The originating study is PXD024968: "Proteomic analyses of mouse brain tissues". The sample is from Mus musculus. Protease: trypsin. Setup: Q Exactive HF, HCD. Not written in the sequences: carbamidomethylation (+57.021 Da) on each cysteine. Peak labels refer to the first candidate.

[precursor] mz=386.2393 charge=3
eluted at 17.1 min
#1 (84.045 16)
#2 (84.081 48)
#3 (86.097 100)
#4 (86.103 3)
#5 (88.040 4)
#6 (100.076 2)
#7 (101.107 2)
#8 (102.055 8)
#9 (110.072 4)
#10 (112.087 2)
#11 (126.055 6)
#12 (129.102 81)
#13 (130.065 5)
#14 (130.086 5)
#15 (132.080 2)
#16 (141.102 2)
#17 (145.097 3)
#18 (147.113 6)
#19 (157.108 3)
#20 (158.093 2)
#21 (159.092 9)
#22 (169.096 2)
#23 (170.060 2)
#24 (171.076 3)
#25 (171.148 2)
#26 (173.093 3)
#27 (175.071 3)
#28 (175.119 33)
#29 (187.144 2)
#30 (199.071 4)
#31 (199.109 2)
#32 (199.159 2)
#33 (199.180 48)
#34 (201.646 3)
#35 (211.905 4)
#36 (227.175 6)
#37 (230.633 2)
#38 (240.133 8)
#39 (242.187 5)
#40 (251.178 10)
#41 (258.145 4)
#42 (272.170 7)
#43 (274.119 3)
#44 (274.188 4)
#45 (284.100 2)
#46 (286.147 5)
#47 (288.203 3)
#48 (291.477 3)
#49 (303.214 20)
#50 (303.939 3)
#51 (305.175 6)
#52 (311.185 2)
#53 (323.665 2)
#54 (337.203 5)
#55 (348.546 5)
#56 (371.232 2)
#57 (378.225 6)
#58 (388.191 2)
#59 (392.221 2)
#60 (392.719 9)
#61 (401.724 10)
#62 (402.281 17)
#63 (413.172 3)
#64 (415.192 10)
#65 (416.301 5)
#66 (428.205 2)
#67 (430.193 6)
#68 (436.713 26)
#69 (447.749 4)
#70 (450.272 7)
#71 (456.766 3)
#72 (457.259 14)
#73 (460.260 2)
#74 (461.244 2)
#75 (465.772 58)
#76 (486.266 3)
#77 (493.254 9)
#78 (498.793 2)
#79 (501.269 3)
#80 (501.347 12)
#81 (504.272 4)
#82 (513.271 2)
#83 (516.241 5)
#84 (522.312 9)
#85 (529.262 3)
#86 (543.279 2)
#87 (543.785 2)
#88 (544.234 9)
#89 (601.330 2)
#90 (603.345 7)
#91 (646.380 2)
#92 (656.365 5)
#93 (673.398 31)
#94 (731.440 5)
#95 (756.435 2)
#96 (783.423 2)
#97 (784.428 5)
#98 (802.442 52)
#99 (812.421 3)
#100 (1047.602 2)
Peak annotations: 175.119 [y1 +R], 303.214 [y2 +K], 402.281 [y3 +V], 201.646 [y3^2], 501.347 [y4 +V], 251.178 [y4^2], 673.398 [y6 +GD], 337.203 [y6^2], 802.442 [y7 +E], 401.724 [y7^2], 465.772 [y8^2 +K], 522.312 [y9^2 +I], 348.546 [y9^3], 227.175 [b2 +LI], 656.365 [b6], 157.108 [y1-H2O], 158.093 [y1-NH3], 784.428 [y7-H2O], 392.719 [y7-H2O^2], 456.766 [y8-H2O^2], 457.259 [y8-NH3^2], 199.180 [a2], 240.133 [internal-KE-H2O], 242.187 [internal-IK], 258.145 [internal-KE], 430.193 [internal-KEGD], 84.045 [imm. E-H2O], 84.081 [imm. K-NH3], 86.097 [imm. L/I], 88.040 [imm. D], 101.107 [imm. K], 102.055 [imm. E], 112.087 [imm. R-NH3]
Call: LIKEGDVVKR
Match probability: 99%
Other candidates: n/a
Modified residues: none
Formula: C51H93N15O15
Monoisotopic mass: 1155.6976 Da
Precursor error: -1.3 ppm
Explained intensity: 63%
Bonds covered: 8 of 9
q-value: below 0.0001
Protein: ATP synthase F(1) complex subunit alpha, mitochondrial (Atp5f1a, Q03265)
Protein positions: 124-133
Precursor neutral mass: 1155.696 Da
Residues the ladder does not order: G5-D6